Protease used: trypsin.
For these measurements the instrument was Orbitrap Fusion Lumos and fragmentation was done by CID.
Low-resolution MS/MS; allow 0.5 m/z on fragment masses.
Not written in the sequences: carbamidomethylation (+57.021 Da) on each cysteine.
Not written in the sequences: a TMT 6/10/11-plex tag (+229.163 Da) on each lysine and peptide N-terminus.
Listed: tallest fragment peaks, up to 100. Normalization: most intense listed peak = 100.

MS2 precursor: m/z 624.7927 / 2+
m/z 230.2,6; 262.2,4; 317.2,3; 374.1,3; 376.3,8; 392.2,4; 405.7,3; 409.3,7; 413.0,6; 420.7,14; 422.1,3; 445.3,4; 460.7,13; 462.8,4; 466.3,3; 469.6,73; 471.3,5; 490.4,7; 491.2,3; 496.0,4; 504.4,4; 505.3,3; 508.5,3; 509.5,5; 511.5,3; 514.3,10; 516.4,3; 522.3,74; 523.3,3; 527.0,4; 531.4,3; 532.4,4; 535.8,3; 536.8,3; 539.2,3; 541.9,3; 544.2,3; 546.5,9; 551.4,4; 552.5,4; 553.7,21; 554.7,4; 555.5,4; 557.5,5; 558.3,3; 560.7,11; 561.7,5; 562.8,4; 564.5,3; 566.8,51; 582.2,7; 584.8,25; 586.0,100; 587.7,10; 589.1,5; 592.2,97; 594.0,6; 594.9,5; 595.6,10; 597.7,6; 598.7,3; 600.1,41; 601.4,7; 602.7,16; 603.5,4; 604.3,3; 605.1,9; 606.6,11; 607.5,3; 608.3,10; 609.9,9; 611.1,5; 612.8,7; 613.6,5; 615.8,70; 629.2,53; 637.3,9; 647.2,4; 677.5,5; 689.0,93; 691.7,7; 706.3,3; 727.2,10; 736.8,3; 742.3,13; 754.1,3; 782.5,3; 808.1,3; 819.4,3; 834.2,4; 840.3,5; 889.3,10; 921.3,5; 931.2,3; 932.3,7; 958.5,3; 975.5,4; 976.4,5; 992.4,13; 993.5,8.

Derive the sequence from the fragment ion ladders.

Precursor record: m/z 624.7927 | charge 2+ | neutral mass 1247.571 Da.

Starting from water plus a proton (19.018), the y series reads from the C-terminus:
y2 262.2: +243.2 = a gap, perhaps D + Q, or E + N, or G + W, or R + S
y3 409.3: +147.1 = F
y4 522.3: +113.0 = L/I
y5 637.3: +115.0 = D
y? 932.3: +295.0 = residues left unassigned
Spacing between the final y ion and MH+: 316.3 = S with the terminal +229.16

b-ion series, N-terminus onward, starting at 1.007 (a proton):
b1 317.2: +316.2 = S with the terminal +229.16
b2 445.3: +128.1 = Q
b? 727.2: +281.9 = residues left unassigned
b? 840.3: +113.1 = L/I
Going from the last b ion to the whole peptide (MH+ minus water): 390.3 = residues left unassigned

The complement of y 637.3 lies 167.0 from b 445.3: residues left unassigned

These steps get as far as SQ[gap 167.0]DLF[gap 243.2], leaving the gaps open. Any L could be I.

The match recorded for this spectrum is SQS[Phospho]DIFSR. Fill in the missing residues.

S[Phospho] accounts for the 167.0 gap (calc. 166.998).
SR accounts for the 243.2 gap (calc. 243.133).
Calculated mass 1247.575 Da; observed 1247.571 Da.

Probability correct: 0.99
Fragment ions:
y2: 262.2
b1: 317.2
y3-NH3: 392.2
y3: 409.3
b2: 445.3
b3-H3PO4: 514.3
y4: 522.3
y4 M+1: 523.3
precursor-H2O^2: 615.8
b4-H3PO4: 629.2
y5: 637.3
b4: 727.2
b5-H3PO4: 742.3
b5: 840.3
b6-H3PO4: 889.3
y7: 932.3
b7-H3PO4: 976.4